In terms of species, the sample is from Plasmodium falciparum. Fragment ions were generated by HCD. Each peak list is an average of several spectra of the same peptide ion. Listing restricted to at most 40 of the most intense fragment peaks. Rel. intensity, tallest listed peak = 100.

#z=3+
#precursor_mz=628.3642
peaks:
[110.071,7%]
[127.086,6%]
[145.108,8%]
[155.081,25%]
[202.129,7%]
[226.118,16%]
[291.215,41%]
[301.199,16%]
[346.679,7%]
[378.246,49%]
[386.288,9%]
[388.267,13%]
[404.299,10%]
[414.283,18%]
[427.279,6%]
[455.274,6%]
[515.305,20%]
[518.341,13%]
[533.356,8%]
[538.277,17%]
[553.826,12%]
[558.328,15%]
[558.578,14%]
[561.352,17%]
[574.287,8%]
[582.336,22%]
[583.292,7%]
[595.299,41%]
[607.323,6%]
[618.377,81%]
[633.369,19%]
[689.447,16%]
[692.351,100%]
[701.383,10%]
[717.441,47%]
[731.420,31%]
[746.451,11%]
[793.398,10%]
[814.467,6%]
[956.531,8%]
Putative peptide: [iTRAQ4plex]-PNVYLPQILWHSK[iTRAQ4plex]
Certainty: 99%
PTMs: an iTRAQ 4-plex tag on the N-terminus and an iTRAQ 4-plex tag on K13; Monoisotopic mass: 1882.0709 Da; Share of listed intensity explained: 24%; Cleavages seen: 8 of 12
Ions assigned: y1 +K[iTRAQ4plex] 291.215 | y2 +S 378.246 | y3 +H 515.305 | y4 +W 701.383 | y5 +L 814.467 | b3 +[iTRAQ4plex]-PNV 455.274 | b5 +YL 731.420 | b7 +PQ 956.531 | a3 427.279 | H immonium 110.071 | cleaved tag 145.108